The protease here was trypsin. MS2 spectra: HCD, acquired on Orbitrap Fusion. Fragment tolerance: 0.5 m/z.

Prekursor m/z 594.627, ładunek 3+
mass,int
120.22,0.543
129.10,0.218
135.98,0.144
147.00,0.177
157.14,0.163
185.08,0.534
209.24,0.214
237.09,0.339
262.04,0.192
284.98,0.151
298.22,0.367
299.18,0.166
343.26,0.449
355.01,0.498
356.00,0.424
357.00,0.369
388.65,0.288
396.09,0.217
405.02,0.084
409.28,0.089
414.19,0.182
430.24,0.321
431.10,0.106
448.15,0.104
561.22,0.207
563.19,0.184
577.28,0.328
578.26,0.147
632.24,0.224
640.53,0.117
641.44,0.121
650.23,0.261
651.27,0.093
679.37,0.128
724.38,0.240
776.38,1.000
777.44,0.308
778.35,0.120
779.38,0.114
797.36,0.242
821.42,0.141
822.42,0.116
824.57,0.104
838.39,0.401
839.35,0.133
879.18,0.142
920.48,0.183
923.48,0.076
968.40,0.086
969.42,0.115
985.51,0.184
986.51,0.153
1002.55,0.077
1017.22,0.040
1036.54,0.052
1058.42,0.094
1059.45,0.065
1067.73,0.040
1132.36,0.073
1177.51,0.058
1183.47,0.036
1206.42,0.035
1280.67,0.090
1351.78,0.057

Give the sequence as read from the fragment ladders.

The precursor is at m/z 594.627, its charge is 3+, and its neutral mass is 1780.859 Da.

Stepping through the y ions from the C-terminus, beginning from water plus a proton (19.018):
y1 147.00: +127.98 = K/Q
y3 343.26: +196.26 = a gap that could be P + V
y4 430.24: +86.98 = S
y5 577.28: +147.04 = F
y6 724.38: +147.10 = F
y7 838.39: +114.01 = N
y8 985.51: +147.12 = F
y9 1132.36: +146.85 = F
Subtracting the last y ion from MH+: 649.51 = an open gap

b ladder, read from the N-terminal end, beginning with a proton (1.007):
b2 237.09: +236.08 = a gap that could be H + V
b4 448.15: +211.06 = a gap that could be N + P
b5 563.19: +115.04 = D
b6 650.23: +87.04 = S
b7 797.36: +147.13 = F
b9 1058.42: +261.06 = a gap that could be F + N, or M(+15.99) + N

That gives [236.08 Da][211.06 Da]DSFFNFFS[196.26 Da](K/Q); these steps do not settle the rest.

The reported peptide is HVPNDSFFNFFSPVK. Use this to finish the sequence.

The gap of 236.08 is HV, calculated 236.127.
The gap of 211.06 is PN, calculated 211.096.
The gap of 196.26 is PV, calculated 196.121.
Peptide mass: 1780.857 Da (calculated).

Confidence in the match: firm
Fragment ions:
120.22	imm(F)
343.26	y3+
838.39	y7+
237.09	b2+
577.28	y5+
430.24	y4+
650.23	b6+
797.36	b7+
724.38	y6+
632.24	b6-H2O+
129.10	y1-H2O+
563.19	b5+
985.51	y8+
147.00	y1+
578.26	y5+ isotope
821.42	y7-NH3+
839.35	y7+ isotope
431.10	y4+ isotope
448.15	b4+
1058.42	b9+
651.27	b6+ isotope
1132.36	y9+
1059.45	b9+ isotope
1177.51	a10+